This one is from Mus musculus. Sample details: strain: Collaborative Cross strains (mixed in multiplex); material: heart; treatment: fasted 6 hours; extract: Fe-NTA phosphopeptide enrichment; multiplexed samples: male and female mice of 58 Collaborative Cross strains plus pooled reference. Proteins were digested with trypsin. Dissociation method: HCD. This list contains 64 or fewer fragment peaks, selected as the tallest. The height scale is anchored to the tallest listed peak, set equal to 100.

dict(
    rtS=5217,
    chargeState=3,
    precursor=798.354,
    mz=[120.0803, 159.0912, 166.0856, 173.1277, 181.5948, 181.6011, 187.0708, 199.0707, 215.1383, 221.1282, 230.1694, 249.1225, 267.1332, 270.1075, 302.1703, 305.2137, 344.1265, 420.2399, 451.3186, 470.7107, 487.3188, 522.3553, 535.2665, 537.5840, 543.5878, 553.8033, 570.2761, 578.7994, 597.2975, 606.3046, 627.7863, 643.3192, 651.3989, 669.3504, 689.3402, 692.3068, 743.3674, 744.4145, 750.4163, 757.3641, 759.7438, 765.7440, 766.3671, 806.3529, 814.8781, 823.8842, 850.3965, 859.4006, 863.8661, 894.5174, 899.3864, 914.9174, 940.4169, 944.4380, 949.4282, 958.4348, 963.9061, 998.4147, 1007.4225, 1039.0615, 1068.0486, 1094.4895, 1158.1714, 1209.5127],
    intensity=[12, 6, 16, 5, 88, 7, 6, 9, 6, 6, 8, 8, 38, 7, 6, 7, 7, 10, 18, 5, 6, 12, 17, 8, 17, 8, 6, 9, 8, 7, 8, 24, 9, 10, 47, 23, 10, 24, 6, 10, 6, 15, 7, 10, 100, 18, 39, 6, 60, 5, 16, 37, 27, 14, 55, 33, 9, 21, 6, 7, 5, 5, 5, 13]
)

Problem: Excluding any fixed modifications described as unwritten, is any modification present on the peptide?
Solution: Yes, as follows: a TMTpro tag on the N-terminus and phosphorylation on T4.

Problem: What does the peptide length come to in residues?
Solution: 18 amino acid residues.

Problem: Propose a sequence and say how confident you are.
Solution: (+304.21)-DDAT(+79.97)PVRDEPMDAESITF - very strong

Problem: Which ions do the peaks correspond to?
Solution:
immonium F	120.08
y1	166.09
int(DA)	187.07
int(IT)	215.14
y2-H2O	249.12
y2	267.13
int(SIT)	302.17
tag ion	305.21
int(PMD)	344.13
b1	420.24
b2	535.27
b7^2	570.28
b8-H3PO4^2	578.80
int(PVRDE)	597.30
b3	606.30
b8^2	627.79
b9-H3PO4^2	643.32
b4-H3PO4	689.34
b9^2	692.31
b11-H3PO4^2	757.36
b11^2	806.35
b12-H3PO4^2	814.88
b13-H3PO4^2	850.40
b12^2	863.87
b13^2	899.39
b14-H3PO4^2	914.92
b15-H3PO4^2	958.43
b14^2	963.91
b15-H2O^2	998.41
b15^2	1007.42

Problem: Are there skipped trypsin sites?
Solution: 1, after R7.

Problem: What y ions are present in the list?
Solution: y1 and y2.

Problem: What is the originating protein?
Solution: E3 ubiquitin-protein ligase RBBP6 (Rbbp6, P97868), residues 982 to 999.